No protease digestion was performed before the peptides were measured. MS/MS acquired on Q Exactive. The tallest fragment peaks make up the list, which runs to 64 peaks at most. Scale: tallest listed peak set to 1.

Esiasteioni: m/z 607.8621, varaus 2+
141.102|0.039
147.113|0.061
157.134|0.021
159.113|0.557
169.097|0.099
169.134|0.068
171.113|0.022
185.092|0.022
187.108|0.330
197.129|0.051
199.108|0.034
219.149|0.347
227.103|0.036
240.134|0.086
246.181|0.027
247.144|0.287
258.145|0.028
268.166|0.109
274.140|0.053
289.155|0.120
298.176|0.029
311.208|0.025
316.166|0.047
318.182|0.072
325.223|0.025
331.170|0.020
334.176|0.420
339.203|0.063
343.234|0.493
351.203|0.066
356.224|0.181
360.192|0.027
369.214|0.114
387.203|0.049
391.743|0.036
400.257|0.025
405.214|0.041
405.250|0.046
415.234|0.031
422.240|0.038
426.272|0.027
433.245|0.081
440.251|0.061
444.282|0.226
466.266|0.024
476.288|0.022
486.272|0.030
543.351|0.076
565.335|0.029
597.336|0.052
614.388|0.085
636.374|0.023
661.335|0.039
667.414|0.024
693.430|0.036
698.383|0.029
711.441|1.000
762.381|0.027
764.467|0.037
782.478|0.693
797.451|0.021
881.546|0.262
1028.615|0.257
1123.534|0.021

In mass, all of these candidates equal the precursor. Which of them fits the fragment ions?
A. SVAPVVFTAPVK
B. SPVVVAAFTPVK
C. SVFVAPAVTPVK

Answer: C (SVFVAPAVTPVK). Matches among the b and y ions: 6 for A, 5 for B and 15 for C.

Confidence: 99%
Peak annotations:
y1+ 147.113
a2+ 159.113
b2-H2O+ 169.097
int(PV-CO) 169.134
int(VA) 171.113
b2+ 187.108
int(PV) 197.129
int(TP) 199.108
int(VF-CO) 219.149
int(APA) 240.134
y2+ 246.181
int(VF) 247.144
int(VAP) 268.166
int(VTP) 298.176
b3-H2O+ 316.166
int(FVA) 318.182
y3-H2O+ 325.223
b3+ 334.176
int(VAPA) 339.203
y3+ 343.234
y7++ 356.224
int(PAVT) 369.214
y8++ 391.743
a4+ 405.250
b4-H2O+ 415.234
y4-H2O+ 426.272
b4+ 433.245
y4+ 444.282
int(PAVTP) 466.266
b5-H2O+ 486.272
y5+ 543.351
int(PAVTPV) 565.335
y6+ 614.388
y7-H2O+ 693.430
y7+ 711.441
y8-H2O+ 764.467
y8+ 782.478
y9+ 881.546
y10+ 1028.615